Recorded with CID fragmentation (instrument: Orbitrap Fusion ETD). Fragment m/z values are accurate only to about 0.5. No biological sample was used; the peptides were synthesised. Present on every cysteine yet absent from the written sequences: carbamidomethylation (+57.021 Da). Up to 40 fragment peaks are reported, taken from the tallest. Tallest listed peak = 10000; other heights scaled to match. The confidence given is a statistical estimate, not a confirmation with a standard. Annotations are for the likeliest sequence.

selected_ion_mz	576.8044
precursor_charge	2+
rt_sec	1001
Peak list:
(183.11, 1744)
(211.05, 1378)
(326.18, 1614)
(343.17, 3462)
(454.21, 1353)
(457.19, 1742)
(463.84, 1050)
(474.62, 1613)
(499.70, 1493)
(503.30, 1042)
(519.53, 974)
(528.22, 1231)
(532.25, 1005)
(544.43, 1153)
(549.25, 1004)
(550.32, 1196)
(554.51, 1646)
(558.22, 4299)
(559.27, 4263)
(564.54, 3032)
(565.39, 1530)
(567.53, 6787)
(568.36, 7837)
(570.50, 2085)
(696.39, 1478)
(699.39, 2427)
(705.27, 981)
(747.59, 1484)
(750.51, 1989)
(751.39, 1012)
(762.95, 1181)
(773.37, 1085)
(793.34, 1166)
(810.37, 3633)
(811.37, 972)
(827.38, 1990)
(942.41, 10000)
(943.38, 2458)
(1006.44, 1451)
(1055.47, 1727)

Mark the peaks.
183.11  a2
211.05  b2
326.18  b3 or y3-NH3
343.17  y3
454.21  b4
457.19  y4
528.22  y9++
567.53  prec-H2O++
696.39  b6
699.39  y6
793.34  b7-NH3
810.37  b7
811.37  b7 iso1
827.38  y7
942.41  y8
943.38  y8 iso1
1006.44  b9
1055.47  y9

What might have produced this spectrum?
PLDQNQNPVK
Confidence in the match: confident, 99%

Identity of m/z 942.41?
m/z 942.41 = y8; the last 8 residues (DQNQNPVK), charge 1+.